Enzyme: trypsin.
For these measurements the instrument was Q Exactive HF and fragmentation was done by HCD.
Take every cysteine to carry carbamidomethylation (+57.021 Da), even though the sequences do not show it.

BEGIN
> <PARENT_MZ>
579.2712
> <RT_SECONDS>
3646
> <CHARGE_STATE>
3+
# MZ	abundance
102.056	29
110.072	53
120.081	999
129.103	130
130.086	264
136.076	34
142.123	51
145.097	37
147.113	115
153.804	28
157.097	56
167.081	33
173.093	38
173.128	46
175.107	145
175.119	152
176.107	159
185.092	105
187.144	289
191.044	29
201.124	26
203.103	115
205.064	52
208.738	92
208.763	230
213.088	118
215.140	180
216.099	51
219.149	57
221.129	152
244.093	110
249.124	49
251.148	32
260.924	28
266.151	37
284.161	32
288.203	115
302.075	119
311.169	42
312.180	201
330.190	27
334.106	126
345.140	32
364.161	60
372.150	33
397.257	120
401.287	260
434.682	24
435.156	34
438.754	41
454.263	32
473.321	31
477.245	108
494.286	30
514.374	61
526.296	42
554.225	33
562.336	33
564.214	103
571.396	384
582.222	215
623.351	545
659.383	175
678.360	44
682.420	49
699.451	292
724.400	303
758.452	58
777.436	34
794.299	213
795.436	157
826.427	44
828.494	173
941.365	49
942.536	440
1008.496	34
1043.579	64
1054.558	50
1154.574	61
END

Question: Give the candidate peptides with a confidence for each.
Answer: FTM(ox)GEPDFATPEHIK (0.99)

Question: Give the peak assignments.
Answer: 102.06 (immonium E); 110.07 (immonium H); 120.08 (immonium F); 129.10 (y1-H2O); 130.09 (y1-NH3); 147.11 (y1); 221.13 (a2); 249.12 (b2); 312.18 (y5²⁺); 334.11 (internal M(ox)GE); 364.16 (internal PEH); 397.26 (y3); 435.16 (internal TM(ox)GE); 477.25 (internal PEHI); 526.30 (y4); 554.23 (a5); 564.21 (b5-H2O); 582.22 (b5); 623.35 (y5); 724.40 (y6); 777.44 (y7-H2O); 794.30 (b7); 795.44 (y7); 941.37 (b8); 1154.57 (y10)

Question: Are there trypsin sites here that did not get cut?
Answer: No missed sites.